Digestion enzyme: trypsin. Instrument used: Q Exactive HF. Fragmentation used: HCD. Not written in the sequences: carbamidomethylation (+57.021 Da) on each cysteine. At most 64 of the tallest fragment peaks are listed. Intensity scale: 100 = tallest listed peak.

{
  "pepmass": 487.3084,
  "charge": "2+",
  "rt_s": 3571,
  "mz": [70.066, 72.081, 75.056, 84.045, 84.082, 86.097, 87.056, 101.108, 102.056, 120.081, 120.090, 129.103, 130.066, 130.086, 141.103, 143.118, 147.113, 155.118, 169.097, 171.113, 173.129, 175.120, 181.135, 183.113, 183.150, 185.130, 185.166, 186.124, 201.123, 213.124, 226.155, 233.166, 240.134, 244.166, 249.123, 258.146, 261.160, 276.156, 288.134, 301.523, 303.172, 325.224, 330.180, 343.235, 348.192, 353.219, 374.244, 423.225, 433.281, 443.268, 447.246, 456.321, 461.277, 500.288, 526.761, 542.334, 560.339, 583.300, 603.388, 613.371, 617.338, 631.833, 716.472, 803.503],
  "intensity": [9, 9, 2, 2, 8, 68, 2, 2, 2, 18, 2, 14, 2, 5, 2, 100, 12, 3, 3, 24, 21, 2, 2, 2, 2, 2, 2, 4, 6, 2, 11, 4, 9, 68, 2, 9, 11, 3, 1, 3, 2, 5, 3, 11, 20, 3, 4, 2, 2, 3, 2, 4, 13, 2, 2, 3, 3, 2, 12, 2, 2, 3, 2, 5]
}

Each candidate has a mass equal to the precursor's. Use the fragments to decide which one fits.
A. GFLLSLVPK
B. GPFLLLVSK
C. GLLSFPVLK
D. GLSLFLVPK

D fits best. Matched ions (b and y): 4 for A, 1 for B, 5 for C and 9 for D.

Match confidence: 98%
Annotated peaks:
  70.066 immonium P
  72.081 immonium V
  84.082 immonium K-NH3
  86.097 immonium L/I
  101.108 immonium K
  120.081 immonium F
  129.103 y1-H2O
  130.086 y1-NH3
  143.118 a2
  147.113 y1
  171.113 b2
  173.129 int LS-CO
  183.113 int LS-H2O
  201.123 int LS
  226.155 y2-H2O
  233.166 int LF-CO
  240.134 b3-H2O
  244.166 y2
  258.146 b3
  261.160 int LF
  325.224 y3-H2O
  330.180 int SLF-H2O
  343.235 y3
  348.192 int SLF
  353.219 b4-H2O
  374.244 int LFL
  456.321 y4
  461.277 int LSLF
  500.288 b5-H2O
  603.388 y5
  613.371 b6-H2O
  716.472 y6
  803.503 y7